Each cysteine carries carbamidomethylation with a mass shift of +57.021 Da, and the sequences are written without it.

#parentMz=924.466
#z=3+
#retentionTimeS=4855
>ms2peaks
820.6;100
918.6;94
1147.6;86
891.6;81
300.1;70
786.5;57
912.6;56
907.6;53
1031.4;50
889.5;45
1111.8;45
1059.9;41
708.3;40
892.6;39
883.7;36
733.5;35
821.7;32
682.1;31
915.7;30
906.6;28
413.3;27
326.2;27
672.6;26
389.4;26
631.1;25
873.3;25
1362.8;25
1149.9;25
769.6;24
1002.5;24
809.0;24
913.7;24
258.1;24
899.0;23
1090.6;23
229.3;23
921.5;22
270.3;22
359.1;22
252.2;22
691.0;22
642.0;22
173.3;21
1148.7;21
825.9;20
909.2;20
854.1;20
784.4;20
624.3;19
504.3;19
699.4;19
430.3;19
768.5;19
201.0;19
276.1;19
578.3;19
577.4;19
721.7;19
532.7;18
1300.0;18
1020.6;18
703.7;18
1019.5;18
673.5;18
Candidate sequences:
1. VEAITQGSPLDPATMIGAQASSEQLEK: 0.99
Intensity explained: 49% | Cleavages seen: 17 of 26 | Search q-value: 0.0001 | Organism: Methylorubrum extorquens | Neutral mass: 2770.376 Da | Stretches of unproven order: V1-E2, T5-G7, L10-D11, P12-T14, S22-Q24, E26-K27
Labelled peaks:
820.6,y7
918.6,parent-H2O+++
1147.6,y11
891.6,y8
300.1,b3
786.5,b8
1111.8,b11
892.6,y8 isotope
883.7,b9
733.5,y6
821.7,y7 isotope
682.1,b14-H2O++
413.3,b4
389.4,y3
631.1,y12++
769.6,b8-NH3
1090.6,y10
229.3,b2
691.0,b14++
1148.7,y11 isotope
699.4,b7
768.5,b8-H2O
276.1,y2
1019.5,y9

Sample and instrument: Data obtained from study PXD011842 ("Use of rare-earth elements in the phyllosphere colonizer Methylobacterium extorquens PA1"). The analysed material came from Methylorubrum extorquens PA1. Sample details: strain: PA1; material: bacterial cells; setting: in planta (Arabidopsis thaliana phyllosphere). For digestion, trypsin was used. Instrument and fragmentation method: Orbitrap Fusion, HCD. The fragment scans are low resolution (about ±0.5 m/z).